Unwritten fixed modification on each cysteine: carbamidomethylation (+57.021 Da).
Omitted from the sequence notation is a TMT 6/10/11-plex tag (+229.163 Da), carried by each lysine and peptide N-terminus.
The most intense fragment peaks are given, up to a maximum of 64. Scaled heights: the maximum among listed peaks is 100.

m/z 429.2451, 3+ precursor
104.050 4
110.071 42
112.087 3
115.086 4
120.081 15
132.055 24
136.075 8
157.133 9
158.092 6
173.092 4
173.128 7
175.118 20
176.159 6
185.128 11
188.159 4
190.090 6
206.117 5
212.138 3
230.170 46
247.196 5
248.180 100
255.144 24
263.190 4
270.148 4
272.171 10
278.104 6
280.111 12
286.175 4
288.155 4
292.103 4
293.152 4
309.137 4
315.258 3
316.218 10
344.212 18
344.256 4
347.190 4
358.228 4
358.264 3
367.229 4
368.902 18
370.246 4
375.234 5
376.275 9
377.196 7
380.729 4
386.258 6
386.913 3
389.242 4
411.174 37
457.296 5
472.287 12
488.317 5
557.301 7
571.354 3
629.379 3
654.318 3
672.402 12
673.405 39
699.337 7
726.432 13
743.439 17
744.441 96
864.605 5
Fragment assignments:
175.118: y1 +R
375.234: y3 +IS
488.317: y4 +L
293.152: b2(2+) +W(+31.99)H
699.337: b3 +N
158.092: y1-NH3
557.301: a2
110.071: imm H
112.087: imm R-NH3
230.170: whole tag
Top candidate: W(+31.99)HNVLISR
Estimated confidence: unlikely
Measured neutral mass: 1284.713 Da

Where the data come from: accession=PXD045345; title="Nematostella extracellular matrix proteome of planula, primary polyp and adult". The biological source of the sample is Nematostella vectensis. Sample conditions: material: decellularized mesoglea (extracellular matrix). The enzyme used for digestion was trypsin. The mass spectrometer was Q Exactive.